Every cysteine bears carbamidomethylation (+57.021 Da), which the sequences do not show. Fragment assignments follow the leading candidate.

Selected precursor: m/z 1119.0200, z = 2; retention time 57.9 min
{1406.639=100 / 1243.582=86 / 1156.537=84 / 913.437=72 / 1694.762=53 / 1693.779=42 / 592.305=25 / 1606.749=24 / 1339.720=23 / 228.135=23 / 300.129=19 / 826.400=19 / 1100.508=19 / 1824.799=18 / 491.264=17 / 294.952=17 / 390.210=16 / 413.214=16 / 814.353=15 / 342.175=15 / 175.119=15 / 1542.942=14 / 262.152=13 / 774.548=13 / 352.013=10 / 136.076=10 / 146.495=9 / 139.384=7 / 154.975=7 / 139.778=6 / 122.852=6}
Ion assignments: y1 +R at 175.119, y2 +S at 262.152, y4 +GA at 390.210, y5 +T at 491.264, y6 +T at 592.305, y8 +SF at 826.400, y9 +S at 913.437, y11 +GW at 1156.537, y12 +S at 1243.582, y13 +Y at 1406.639, y15 +SL at 1606.749, y16 +S at 1693.779, y17 +M at 1824.799, b2 +LN at 228.135, b3 +N at 342.175, b4 +A at 413.214, internal NNA at 300.129, immonium Y at 136.076
Best hit: LNNAMSSLYSGWSSFTTGASR, 0.99
PTMs: none
Monoisotopic mass: 2236.0219 Da
Precursor error: +1.6 ppm
Intensity explained: 76%
Bond coverage: 15 of 20
Source protein: ADP-ribosylation factor GTPase-activating protein 1 (ARFGAP1, Q8N6T3)
Protein's organism: Homo sapiens
Order not fixed by the main ion series: L1-N2, S7-L8, G11-W12, S14-F15, G18-A19

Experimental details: The origin of the sample is Homo sapiens. Fragmentation was done with HCD.